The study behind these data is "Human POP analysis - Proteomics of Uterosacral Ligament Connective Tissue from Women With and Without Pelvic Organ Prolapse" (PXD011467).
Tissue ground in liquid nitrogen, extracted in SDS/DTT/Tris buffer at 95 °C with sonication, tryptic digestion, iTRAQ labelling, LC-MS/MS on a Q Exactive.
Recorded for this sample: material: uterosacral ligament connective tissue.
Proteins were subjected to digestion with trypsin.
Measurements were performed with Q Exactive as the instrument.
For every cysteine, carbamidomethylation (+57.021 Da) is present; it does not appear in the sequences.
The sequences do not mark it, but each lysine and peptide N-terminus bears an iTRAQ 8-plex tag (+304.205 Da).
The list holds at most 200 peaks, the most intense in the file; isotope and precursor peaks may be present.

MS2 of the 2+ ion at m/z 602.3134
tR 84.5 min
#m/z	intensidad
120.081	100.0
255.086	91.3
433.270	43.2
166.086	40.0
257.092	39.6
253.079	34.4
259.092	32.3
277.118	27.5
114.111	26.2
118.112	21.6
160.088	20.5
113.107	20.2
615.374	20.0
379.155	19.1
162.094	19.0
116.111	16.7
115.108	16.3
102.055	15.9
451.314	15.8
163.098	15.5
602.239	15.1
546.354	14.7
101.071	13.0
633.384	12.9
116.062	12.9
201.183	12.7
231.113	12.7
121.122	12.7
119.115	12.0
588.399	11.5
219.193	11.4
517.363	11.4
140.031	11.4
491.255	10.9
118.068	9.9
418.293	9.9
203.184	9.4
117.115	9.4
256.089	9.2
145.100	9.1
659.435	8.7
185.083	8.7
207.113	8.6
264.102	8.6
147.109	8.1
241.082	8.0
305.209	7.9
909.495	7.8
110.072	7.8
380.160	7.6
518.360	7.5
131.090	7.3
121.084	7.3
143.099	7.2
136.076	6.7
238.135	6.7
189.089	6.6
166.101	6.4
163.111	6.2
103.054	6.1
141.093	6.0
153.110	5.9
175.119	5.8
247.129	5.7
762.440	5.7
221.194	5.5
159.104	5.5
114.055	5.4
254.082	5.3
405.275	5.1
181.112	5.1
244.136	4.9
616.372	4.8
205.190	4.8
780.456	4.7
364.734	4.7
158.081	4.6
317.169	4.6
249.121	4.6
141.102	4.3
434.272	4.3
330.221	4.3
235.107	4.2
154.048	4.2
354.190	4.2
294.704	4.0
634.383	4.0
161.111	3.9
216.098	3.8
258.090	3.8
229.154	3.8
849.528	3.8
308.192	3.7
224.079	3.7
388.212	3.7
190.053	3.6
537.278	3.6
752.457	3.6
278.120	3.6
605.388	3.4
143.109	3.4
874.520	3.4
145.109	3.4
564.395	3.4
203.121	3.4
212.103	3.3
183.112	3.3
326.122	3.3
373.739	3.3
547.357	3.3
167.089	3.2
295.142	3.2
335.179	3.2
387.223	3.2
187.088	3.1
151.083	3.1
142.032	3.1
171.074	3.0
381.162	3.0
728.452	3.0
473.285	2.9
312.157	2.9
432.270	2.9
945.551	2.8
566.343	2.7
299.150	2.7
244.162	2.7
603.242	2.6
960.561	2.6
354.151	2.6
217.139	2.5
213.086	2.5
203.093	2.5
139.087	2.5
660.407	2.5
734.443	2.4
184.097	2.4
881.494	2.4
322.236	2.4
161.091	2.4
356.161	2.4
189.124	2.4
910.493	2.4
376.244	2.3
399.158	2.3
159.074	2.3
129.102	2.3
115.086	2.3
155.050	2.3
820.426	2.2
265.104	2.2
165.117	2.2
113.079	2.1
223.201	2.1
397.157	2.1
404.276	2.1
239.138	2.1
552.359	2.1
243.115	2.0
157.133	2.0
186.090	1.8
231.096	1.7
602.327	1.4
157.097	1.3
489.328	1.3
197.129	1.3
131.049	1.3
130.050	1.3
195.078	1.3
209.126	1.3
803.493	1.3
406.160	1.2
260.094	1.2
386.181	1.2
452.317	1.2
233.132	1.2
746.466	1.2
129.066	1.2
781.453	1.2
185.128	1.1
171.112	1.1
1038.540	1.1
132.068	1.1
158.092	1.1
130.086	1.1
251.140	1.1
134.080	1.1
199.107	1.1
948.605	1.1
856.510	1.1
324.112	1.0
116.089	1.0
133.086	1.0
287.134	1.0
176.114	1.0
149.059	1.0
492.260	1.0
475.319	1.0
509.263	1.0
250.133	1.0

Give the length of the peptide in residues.
A total of 7 residues.

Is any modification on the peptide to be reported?
Modifications to report: none.

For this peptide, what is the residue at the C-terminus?
Phenylalanine, i.e. F.

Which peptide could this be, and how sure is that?
QLSFEEF
Conf.: 0.98
Alternative assignments: none

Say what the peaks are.
101.07 [Q immonium], 102.06 [E immonium], 113.11 [reporter], 114.11 [reporter], 115.11 [reporter], 116.11 [reporter], 117.12 [reporter], 118.11 [reporter], 119.12 [reporter], 121.12 [reporter], 166.09 [y1], 167.09 [y1 13C], 277.12 [y2-18], 278.12 [y2-18 13C], 305.21 [intact tag], 405.28 [a1], 406.16 [y3-18], 433.27 [b1], 434.27 [b1 13C], 518.36 [a2], 546.35 [b2], 547.36 [b2 13C], 605.39 [a3], 615.37 [b3-18], 633.38 [b3], 634.38 [b3 13C], 752.46 [a4], 762.44 [b4-18], 780.46 [b4], 781.45 [b4 13C], 909.50 [b5], 910.49 [b5 13C], 1038.54 [b6]

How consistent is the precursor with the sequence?
theoretical_mz=602.3136; error=-0.3 ppm.

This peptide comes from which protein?
Protein S100-A9 (S100A9, P06702), residues 73 to 79.

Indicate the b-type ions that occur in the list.
b1, b2, b3, b4, b5 and b6.